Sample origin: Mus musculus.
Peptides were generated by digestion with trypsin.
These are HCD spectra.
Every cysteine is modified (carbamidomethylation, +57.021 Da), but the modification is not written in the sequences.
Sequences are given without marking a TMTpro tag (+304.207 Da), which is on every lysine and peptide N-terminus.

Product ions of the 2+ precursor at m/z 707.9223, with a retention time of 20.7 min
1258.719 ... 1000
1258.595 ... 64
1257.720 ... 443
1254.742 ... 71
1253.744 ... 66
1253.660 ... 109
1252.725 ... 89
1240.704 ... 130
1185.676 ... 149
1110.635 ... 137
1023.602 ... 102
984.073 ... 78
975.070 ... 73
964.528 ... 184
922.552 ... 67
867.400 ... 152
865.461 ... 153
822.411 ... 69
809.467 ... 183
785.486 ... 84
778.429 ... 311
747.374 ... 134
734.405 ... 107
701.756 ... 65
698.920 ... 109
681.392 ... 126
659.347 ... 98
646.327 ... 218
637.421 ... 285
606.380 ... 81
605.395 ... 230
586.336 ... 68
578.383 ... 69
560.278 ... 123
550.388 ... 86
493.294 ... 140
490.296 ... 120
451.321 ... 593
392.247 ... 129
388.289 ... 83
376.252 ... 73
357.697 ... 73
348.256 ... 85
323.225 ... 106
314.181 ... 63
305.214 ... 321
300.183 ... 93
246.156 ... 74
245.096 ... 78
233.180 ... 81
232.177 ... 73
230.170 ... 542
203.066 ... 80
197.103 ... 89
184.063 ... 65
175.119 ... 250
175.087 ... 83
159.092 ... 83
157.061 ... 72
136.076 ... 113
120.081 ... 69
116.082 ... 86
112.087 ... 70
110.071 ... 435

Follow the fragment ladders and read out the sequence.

Given a precursor m/z of 707.9223 and a charge of 2+, the neutral mass equals 1413.830 Da.

For the y series, read from the C-terminus and start from water plus a proton (19.018):
y1 451.321: +432.303 = K(+304.21)
y2 550.388: +99.067 = V
y3 637.421: +87.033 = S
y5 809.467: +172.046 = possibly D + G
y6 922.552: +113.085 = L/I
y7 1023.602: +101.050 = T
Mass difference, last y ion to MH+: 391.24 = S with the terminal +304.21

b fragments, read from the N-terminus, starting with one proton (1.007):
b1 392.247: +391.240 = S with the terminal +304.21
b2 493.294: +101.047 = T
b3 606.380: +113.086 = L/I
b5 778.429: +172.049 = possibly D + G
b6 865.461: +87.032 = S
b7 964.528: +99.067 = V
Gap from the last b ion to MH+ - H2O: 432.30 = K(+304.21)

Result: STL(172.049 Da)SVK, incomplete where a mass is shown. I and L are not distinguished.

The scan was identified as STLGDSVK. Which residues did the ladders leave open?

172.049: GD, 172.048 by calculation
Its calculated mass is 1413.832 Da, and the precursor gives 1413.830.

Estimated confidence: very high
Explained peaks:
305.21,intact tag
392.25,b1
451.32,y1
493.29,b2
550.39,y2
578.38,a3
606.38,b3
637.42,y3
698.92,precursor-H2O++
778.43,b5
809.47,y5
865.46,b6
922.55,y6
964.53,b7
1023.60,y7